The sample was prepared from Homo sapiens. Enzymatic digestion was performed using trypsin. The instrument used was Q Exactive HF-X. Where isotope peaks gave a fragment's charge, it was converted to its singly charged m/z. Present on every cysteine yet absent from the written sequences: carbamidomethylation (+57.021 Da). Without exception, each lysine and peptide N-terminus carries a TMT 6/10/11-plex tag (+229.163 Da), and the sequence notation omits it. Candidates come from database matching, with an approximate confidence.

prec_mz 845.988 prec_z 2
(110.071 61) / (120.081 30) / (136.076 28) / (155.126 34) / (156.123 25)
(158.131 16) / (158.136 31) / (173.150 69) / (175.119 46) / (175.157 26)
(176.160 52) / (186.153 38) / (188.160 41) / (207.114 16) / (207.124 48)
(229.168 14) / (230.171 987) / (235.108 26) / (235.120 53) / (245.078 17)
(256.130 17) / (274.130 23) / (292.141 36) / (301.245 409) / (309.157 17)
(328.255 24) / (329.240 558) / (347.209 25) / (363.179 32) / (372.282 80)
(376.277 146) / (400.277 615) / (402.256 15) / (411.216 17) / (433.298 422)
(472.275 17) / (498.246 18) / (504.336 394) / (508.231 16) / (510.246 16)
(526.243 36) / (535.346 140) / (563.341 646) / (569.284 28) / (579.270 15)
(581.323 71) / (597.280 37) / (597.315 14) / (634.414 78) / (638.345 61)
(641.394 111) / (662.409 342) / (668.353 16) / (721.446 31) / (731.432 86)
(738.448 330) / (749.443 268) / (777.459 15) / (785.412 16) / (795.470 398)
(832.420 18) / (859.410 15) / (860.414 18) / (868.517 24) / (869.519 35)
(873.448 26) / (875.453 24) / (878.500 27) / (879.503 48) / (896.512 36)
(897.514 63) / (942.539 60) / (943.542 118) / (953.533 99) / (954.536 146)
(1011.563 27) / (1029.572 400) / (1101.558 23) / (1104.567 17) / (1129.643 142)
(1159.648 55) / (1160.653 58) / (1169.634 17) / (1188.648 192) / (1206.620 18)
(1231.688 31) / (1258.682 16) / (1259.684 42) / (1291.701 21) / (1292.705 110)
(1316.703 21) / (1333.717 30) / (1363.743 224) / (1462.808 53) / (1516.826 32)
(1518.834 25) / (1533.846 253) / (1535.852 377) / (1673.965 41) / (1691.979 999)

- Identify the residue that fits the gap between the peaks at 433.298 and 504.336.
  Measured gap 71.038 versus residue mass 71.037: a match to alanine (A).

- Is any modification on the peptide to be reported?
  No modification to report.

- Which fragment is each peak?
  376.277,y1 +K
433.298,y2 +G
504.336,y3 +A
641.394,y4 +H
738.448,y5 +P
795.470,y6 +G
942.539,y7 +F
1029.572,y8 +S
1291.701,y10 +YV
329.240,b1 +V
400.277,b2 +A
563.341,b3 +Y
662.409,b4 +V
749.443,b5 +S
896.512,b6 +F
953.533,b7 +G
1258.682,b10 +PHA
1011.563,y8-H2O
731.432,b5-H2O
878.500,b6-H2O
1169.634,b9-H2O
301.245,a1
372.282,a2
535.346,a3
634.414,a4
721.446,a5
868.517,a6
207.114,internal AY-CO
207.124,internal PH-CO
235.108,internal AY
235.120,internal PH
292.141,internal GPH
363.179,internal GPHA
110.071,imm H
120.081,imm F
136.076,imm Y
230.171,whole tag

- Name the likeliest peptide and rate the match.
  VAYVSFGPHAGK
Confidence: firm

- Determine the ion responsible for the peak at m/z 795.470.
  m/z: 795.470 | Ion: y6 | Description: the last 6 residues (GPHAGK), charge 1+

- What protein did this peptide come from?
  Large ribosomal subunit protein eL14 (RPL14, P50914), residues 12 to 23.

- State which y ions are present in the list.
  y1, y2, y3, y4, y5, y6, y7, y8 and y10.